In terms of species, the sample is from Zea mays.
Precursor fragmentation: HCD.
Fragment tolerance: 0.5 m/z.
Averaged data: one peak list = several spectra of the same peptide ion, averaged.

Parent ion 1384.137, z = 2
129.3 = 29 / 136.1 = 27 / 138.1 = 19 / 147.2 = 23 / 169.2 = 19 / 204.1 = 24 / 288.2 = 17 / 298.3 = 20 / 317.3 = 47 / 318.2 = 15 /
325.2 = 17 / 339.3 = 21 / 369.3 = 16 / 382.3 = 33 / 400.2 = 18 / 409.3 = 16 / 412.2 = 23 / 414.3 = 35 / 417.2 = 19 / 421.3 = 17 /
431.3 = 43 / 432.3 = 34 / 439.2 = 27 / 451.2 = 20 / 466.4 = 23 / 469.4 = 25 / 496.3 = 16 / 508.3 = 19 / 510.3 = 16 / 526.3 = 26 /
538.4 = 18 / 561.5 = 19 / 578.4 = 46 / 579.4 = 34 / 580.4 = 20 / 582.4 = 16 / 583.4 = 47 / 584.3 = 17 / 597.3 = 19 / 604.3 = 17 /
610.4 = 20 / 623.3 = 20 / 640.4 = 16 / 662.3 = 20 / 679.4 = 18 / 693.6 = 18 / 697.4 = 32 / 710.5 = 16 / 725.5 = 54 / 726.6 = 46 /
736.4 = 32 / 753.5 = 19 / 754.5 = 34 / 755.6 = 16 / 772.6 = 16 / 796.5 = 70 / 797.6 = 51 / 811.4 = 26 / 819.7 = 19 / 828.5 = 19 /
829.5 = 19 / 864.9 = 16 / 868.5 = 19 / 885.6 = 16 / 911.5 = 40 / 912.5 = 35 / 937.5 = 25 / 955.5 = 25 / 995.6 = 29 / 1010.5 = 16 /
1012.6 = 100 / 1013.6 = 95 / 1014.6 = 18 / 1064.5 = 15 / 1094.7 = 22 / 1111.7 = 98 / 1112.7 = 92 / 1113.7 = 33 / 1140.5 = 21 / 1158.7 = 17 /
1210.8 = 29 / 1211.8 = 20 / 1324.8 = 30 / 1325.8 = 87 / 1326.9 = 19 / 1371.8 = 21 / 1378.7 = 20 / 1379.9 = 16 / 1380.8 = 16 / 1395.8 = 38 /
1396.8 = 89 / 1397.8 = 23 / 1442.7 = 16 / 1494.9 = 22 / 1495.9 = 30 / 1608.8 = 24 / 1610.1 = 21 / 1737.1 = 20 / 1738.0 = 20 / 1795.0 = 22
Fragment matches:
y_1	147.2
a_5	288.2
b_5-H2O	298.3
y_3	317.3
b_7-H2O	412.2
y_4-NH3	414.3
y_4	431.3
b_9-H2O	526.3
y_5	578.4
b_10-H2O	583.4
b_10-H2O M+1	584.3
b_11-H2O	640.4
b_12-H2O	697.4
y_6	725.5
y_7	796.5
b_14-H2O	811.4
b_14	829.5
b_15-H2O	868.5
y_8	911.5
b_16-H2O	955.5
y_9	1012.6
y_10	1111.7
b_19-H2O	1140.5
y_11	1210.8
y_11 M+1	1211.8
y_12	1325.8
y_12 M+1	1326.9
b_21	1371.8
y_13	1396.8
y_13 M+1	1397.8
b_22	1442.7
y_14	1495.9
y_17	1738.0
y_18	1795.0
Call: SGGGGGGGGGGGGGGSGGANVAN[Deamidated]VVTDAFFNGIK
Certainty: uncertain
Also possible: SGGGGGGGGGGGGGGSGGAN[Deamidated]VANVVTDAFFNGIK (outside chance); SGGGGGGGGGGGGGGSGGANVANVVTDAFFN[Deamidated]GIK (outside chance)
Same sequence; the site is what is uncertain.
From protein: Endochitinase A (CHIA, P29022)